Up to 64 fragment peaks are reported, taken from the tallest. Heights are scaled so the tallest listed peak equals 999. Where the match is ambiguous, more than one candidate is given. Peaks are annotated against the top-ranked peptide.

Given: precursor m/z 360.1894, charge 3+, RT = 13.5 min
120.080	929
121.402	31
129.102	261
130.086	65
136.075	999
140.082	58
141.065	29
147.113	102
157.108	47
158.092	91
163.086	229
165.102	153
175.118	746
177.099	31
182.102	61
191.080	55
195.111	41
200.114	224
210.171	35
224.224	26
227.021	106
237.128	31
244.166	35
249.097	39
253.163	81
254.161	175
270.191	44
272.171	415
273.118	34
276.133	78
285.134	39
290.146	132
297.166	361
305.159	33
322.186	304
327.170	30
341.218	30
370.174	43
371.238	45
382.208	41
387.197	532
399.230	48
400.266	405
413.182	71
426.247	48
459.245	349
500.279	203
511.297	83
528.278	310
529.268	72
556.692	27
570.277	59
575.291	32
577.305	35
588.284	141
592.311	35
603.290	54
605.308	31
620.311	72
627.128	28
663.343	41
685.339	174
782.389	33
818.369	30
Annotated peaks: 120.080 is Imm-F, 140.082 is b2-H2O²⁺, 157.108 is y1-H2O, 158.092 is y1-NH3, 175.118 is y1, 200.114 is b1, 297.166 is b2, 305.159 is y2-NH3, 322.186 is y2, 459.245 is y3, 570.277 is y4-H2O, 588.284 is y4, 603.290 is b5-NH3, 620.311 is b5, 685.339 is y5, 782.389 is y6
Sequences that fit:
#1 [Carbamyl]-RPPPEHFR - 0.65

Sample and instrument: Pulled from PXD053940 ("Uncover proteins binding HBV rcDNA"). Material from Homo sapiens was analysed. Sample details: strain: HepG2-NTCP-K7; material: cell extract; time: 5 min; extract: streptavidin bead pull-down, urea elution. The peptides come from proteins digested with trypsin. Fragmentation by HCD; spectra measured on Orbitrap Exploris 480.